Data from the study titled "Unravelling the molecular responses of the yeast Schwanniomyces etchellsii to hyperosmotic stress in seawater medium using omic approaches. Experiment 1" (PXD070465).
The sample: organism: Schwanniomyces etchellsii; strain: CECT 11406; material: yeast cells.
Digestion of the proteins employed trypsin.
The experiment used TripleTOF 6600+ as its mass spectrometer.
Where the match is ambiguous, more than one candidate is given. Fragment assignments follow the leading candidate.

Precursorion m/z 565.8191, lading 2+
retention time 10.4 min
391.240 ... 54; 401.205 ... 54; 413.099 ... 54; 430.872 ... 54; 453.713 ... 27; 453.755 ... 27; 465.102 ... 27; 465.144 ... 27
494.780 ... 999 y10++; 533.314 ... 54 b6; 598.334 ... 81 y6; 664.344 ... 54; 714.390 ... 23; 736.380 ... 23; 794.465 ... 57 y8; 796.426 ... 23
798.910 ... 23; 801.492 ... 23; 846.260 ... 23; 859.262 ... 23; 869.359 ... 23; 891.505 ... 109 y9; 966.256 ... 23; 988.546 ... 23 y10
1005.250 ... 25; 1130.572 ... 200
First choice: AAPPPVPATPGR
Reliability: 90%
Modified residues: none; Chemical formula: C51H83N15O14; Calculated mass: 1129.6244 Da; Error: -0.7 ppm; Intensity explained: 62%; Cleavages seen: 4 of 11; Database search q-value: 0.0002; Measured neutral mass: 1129.624 Da; Order not shown by the fragments: P5-V6, P7-R12